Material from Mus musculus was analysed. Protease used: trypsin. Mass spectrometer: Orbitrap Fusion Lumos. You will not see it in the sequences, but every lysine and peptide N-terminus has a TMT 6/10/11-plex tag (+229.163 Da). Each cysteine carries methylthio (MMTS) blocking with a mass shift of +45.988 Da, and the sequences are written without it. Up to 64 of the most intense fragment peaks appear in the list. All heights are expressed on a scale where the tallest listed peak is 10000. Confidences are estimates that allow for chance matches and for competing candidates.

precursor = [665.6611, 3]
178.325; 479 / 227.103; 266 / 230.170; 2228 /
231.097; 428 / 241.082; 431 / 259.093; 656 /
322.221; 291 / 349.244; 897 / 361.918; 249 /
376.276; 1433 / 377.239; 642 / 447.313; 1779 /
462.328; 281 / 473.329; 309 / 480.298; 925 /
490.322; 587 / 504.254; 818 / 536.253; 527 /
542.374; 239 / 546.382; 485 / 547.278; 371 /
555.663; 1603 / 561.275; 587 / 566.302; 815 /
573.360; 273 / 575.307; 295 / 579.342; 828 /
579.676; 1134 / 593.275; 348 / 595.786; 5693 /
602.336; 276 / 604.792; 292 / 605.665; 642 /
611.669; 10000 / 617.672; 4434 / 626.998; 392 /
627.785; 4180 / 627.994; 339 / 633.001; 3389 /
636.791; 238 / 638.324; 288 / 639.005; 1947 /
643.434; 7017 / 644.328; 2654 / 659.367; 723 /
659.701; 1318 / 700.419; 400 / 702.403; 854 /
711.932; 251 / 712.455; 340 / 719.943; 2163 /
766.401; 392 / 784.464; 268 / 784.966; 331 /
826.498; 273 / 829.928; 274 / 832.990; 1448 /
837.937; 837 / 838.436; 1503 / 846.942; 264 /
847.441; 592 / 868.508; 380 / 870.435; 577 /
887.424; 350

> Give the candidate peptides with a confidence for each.
FLM(+15.99)ECRNS(+79.97)PVAK [confident, 99%]

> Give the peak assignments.
643.43 = y4 | 627.79 = b8-98^2 | 633.00 = precursor-98^3 | 644.33 = precursor-64^3 | 230.17 = whole tag | 447.31 = y2 | 376.28 = y1 | 349.24 = a1 | 702.40 = b4-64 | 566.30 = y8-98^2 | 377.24 = b1 | 490.32 = b2 | 536.25 = b6^2 | 546.38 = y3 | 766.40 = b4 | 593.28 = b7^2 | 712.46 = y5-98 | 322.22 = y4^2 | 462.33 = a2 | 573.36 = b3-64 | 826.50 = y6-98

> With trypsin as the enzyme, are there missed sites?
Missed cleavages: 1; C-terminal to R6.